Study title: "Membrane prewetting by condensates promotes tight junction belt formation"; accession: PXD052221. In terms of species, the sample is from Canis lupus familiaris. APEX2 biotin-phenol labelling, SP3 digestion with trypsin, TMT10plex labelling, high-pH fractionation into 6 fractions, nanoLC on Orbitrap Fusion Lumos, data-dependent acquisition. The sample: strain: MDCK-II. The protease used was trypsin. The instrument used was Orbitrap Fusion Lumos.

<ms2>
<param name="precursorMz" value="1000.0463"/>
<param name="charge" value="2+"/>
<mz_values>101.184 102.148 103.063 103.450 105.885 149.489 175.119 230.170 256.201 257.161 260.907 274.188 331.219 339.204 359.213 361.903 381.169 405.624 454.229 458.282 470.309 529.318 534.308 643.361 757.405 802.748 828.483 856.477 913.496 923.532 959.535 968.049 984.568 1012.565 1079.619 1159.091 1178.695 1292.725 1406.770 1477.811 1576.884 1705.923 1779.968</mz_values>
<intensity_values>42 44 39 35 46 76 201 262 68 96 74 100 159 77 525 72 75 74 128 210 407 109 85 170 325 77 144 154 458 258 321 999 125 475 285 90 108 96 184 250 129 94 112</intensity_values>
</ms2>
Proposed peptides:
#1 [+229.1629]-EVANNVGVPLQDLM[+15.9949]VR, 99%
Molecular formula: C83[13C]4H148N23[15N]O27S; Monoisotopic mass: 1998.0771 Da; Precursor mass error: +0.5 ppm; Intensity explained: 82%; Residues the ladder does not order: P9-D12, L13-M14
Explained peaks:
| m/z | ion |
|---|---|
| 175.119 | y1 +R |
| 274.188 | y2 +V |
| 534.308 | y4 +LM[+15.9949] |
| 359.213 | b1 +[+229.1629]-E |
| 458.282 | b2 +V |
| 529.318 | b3 +A |
| 643.361 | b4 +N |
| 757.405 | b5 +N |
| 856.477 | b6 +V |
| 913.496 | b7 +G |
| 1012.565 | b8 +V |
| 257.161 | y2-NH3 |
| 470.309 | y4-CH4SO |
| 923.532 | y8-CH4SO |
| 1079.619 | y10-CH4SO |
| 1178.695 | y11-CH4SO |
| 1406.770 | y13-CH4SO |
| 1477.811 | y14-CH4SO |
| 1576.884 | y15-CH4SO |
| 331.219 | a1 |
| 828.483 | a6 |
| 984.568 | a8 |
| 968.049 | parent-CH4SO^2 |
| 339.204 | int PLQ |
| 454.229 | int PLQD |
| 230.170 | tag ion |